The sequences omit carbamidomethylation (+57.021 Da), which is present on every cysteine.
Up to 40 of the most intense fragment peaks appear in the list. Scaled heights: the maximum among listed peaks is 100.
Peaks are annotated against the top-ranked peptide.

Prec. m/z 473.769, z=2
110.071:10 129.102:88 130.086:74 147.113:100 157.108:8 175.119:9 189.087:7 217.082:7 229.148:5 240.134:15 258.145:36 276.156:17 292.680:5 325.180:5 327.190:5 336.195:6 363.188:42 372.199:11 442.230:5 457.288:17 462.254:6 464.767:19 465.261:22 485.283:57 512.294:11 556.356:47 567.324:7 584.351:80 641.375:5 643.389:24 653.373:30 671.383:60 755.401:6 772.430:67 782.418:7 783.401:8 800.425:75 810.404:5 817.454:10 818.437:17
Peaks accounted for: 147.113 (y1 +K), 276.156 (y2 +E), 363.188 (y3 +S), 462.254 (y4 +V), 372.199 (b3 +RQS), 485.283 (b4 +L), 584.351 (b5 +V), 292.680 (b5++), 671.383 (b6 +S), 336.195 (b6++), 800.425 (b7 +E), 129.102 (y1-H2O), 130.086 (y1-NH3), 258.145 (y2-H2O), 567.324 (b5-NH3), 653.373 (b6-H2O), 327.190 (b6-H2O++), 782.418 (b7-H2O), 783.401 (b7-NH3), 457.288 (a4), 556.356 (a5), 643.389 (a6), 772.430 (a7), 464.767 (parent-H2O++), 465.261 (parent-NH3++), 189.087 (int SE-CO), 217.082 (int SE)
Possible peptides:
1. RQSLVSEK - confident
Modified residues: none; Formula: C39H71N13O14; Theoretical neutral mass: 945.5243 Da; Bond coverage: 5 of 7; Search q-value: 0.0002; Measured neutral mass: 945.523 Da; Order not fixed by the main ion series: R1-S3

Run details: Enzyme used for proteolysis: trypsin. MS2 spectra: HCD, acquired on Orbitrap Exploris 480.